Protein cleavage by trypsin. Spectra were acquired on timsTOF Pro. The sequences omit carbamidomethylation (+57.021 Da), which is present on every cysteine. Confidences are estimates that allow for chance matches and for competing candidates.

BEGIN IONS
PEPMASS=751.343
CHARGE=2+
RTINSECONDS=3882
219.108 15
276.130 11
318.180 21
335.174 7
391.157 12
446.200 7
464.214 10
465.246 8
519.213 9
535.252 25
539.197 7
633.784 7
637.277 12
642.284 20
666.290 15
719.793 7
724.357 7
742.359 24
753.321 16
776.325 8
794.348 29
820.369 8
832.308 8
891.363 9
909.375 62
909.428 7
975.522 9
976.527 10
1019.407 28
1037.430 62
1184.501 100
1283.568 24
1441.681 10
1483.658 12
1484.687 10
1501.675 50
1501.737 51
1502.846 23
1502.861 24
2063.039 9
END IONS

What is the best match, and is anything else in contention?
FAVFQDQMAEMGK (0.99)

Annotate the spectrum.
335.174 (y3+); 464.214 (y4+); 535.252 (y5+); 666.290 (y6+); 794.348 (y7+); 909.375 (y8+); 1037.430 (y9+); 1184.501 (y10+); 1283.568 (y11+); 642.284 (y11++); 318.180 (b3+); 465.246 (b4+); 446.200 (y4-H2O+); 891.363 (y8-H2O+); 1501.675 (parent+); 276.130 (FQ internal); 391.157 (FQD internal); 519.213 (FQDQ internal)

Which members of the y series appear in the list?
y3, y4, y5, y6, y7, y8, y9, y10 and y11.

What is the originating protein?
Uncharacterized protein (apoc1, A0A8D0DBZ1, Sander lucioperca), residues 64 to 76.